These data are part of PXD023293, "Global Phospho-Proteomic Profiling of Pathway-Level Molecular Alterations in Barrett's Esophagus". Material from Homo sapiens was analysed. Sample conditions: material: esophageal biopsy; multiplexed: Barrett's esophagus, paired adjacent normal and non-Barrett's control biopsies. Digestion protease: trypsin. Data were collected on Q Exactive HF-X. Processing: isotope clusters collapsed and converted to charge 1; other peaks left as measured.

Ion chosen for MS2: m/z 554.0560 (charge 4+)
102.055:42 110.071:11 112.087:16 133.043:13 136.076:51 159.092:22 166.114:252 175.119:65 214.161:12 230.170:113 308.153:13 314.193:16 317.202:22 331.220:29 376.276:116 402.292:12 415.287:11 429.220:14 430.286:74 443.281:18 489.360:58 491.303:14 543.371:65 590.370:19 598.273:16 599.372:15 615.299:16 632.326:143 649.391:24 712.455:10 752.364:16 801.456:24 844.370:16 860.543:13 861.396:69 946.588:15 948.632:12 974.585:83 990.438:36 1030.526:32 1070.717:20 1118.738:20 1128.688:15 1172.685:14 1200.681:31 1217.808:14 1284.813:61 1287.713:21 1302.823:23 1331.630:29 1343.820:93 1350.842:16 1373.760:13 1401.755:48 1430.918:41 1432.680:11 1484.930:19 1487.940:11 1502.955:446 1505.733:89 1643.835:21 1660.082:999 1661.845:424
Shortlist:
- [TMT6plex]-IC[Carbamidomethyl]K[TMT6plex]NPESNYC[Carbamidomethyl]LK[TMT6plex] [90%]
Formula: C88[13C]12H164N21[15N]3O27S2 | Calculated monoisotopic mass: 2212.1953 Da | Order not shown by the fragments: I1-K3, P5-E6
Peak assignments: 376.276 y1, 489.360 y2, 649.391 y3, 860.543 b3, 974.585 b4, 1200.681 b6, 1287.713 b7, 1401.755 b8, 946.588 a4, 1172.685 a6, 1373.760 a8, 102.055 imm(E), 133.043 imm(C(cam)), 136.076 imm(Y), 230.170 whole tag